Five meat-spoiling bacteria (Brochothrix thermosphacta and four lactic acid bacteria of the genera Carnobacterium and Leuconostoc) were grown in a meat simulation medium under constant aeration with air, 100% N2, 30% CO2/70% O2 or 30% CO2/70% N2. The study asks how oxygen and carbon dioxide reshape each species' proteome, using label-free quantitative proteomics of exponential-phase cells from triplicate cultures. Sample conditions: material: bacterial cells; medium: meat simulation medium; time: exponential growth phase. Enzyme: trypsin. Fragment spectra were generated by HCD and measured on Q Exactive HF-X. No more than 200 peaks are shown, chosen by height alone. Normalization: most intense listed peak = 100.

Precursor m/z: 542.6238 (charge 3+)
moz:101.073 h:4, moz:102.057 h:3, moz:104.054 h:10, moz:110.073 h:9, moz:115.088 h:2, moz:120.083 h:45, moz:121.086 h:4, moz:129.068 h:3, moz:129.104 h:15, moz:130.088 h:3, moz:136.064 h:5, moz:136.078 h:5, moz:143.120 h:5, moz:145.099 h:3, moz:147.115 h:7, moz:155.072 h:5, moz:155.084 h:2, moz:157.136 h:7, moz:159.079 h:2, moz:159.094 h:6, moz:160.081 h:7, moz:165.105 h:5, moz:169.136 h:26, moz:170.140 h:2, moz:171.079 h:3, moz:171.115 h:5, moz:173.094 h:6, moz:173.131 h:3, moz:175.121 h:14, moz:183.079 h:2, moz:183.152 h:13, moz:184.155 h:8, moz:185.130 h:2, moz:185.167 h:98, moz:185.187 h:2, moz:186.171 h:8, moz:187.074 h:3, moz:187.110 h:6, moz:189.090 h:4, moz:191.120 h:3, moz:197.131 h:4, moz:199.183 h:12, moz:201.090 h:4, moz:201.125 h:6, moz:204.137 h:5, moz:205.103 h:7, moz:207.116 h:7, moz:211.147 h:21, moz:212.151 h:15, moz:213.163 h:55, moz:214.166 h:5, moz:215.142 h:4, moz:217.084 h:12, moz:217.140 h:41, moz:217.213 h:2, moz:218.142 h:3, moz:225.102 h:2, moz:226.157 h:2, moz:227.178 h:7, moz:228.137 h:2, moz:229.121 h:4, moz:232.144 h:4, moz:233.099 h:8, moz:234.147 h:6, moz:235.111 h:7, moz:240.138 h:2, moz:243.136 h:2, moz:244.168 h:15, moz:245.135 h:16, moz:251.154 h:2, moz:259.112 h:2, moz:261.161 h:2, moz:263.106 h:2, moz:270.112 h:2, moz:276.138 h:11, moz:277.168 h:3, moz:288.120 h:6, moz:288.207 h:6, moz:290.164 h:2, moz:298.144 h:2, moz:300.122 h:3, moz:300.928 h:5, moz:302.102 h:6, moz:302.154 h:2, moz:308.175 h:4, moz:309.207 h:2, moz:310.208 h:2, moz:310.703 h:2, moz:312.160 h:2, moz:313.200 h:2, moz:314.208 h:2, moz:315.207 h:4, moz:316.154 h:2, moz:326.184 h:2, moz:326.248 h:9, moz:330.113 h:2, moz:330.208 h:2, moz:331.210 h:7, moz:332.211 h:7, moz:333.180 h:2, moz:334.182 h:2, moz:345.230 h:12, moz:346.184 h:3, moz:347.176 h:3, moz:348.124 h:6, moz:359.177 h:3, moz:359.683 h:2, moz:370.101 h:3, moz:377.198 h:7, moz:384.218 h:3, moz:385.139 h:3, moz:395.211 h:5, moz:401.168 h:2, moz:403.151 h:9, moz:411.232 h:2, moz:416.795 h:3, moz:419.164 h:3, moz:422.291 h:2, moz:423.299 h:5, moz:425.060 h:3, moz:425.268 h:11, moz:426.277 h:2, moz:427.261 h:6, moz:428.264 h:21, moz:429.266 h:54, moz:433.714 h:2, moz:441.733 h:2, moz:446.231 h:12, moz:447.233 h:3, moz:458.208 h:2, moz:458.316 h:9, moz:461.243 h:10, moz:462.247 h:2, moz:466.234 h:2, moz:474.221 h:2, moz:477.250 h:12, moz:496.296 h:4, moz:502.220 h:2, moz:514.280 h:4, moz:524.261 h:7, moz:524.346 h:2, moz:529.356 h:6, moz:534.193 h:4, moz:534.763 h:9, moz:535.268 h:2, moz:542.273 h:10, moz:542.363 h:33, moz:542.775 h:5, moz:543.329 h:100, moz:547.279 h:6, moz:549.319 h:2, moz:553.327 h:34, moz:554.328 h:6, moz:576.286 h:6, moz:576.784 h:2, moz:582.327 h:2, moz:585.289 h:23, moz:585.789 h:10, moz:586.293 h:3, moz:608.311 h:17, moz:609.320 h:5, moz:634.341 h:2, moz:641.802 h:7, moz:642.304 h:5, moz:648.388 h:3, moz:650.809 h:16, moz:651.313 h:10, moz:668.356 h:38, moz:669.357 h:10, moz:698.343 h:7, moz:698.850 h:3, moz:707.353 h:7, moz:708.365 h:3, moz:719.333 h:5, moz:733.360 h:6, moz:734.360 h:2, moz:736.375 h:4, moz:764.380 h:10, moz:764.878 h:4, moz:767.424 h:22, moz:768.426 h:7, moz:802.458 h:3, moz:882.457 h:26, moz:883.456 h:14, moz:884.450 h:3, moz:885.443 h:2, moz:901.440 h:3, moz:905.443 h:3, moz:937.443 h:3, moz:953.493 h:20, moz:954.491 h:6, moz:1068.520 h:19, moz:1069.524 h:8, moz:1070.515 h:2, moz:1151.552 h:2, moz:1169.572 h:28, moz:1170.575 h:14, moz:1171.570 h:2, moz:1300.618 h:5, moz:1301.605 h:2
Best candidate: LVIMTDADVDGAHIR
P(correct): 0.65
Close rivals: VIIMTDADVDGAHIR 0.25
Different peptides fit this precursor.
Assignments under the best match:
GA-CO internal: 101.073
imm. M: 104.054
imm. H: 110.073
GA internal: 129.068
DA-CO internal: 159.079
y1: 175.121
a2: 185.167
a2 isotope: 186.171
DA internal: 187.074
TD-CO internal: 189.090
MT-CO internal: 205.103
b2: 213.163
b2 isotope: 214.166
TD internal: 217.084
IM-CO internal: 217.140
IM-CO internal isotope: 218.142
MT internal: 233.099
IM internal: 245.135
HI internal: 251.154
TDA-H2O internal: 270.112
y5++: 277.168
TDA internal: 288.120
y2: 288.207
DAD internal: 302.102
b3: 326.248
IMT internal: 346.184
MTD internal: 348.124
y7++: 384.218
TDAD internal: 403.151
MTDA internal: 419.164
y3: 425.268
y8++: 441.733
y9++: 477.250
y10++: 534.763
y10++ isotope: 535.268
y5: 553.327
y5 isotope: 554.328
y11-H2O++: 576.286
y11-H2O++ isotope: 576.784
y11++: 585.289
y11++ isotope: 585.789
y11++ 2nd isotope: 586.293
y12-H2O++: 641.802
y12-H2O++ isotope: 642.304
y12++: 650.809
y12++ isotope: 651.313
y6: 668.356
y6 isotope: 669.357
y13-H2O++: 698.343
y13-H2O++ isotope: 698.850
y13++: 707.353
y7: 767.424
y7 isotope: 768.426
y8: 882.457
y8 isotope: 883.456
y9: 953.493
y9 isotope: 954.491
y10: 1068.520
y10 isotope: 1069.524
y11-H2O: 1151.552
y11: 1169.572
y11 isotope: 1170.575
y11 2nd isotope: 1171.570
y12: 1300.618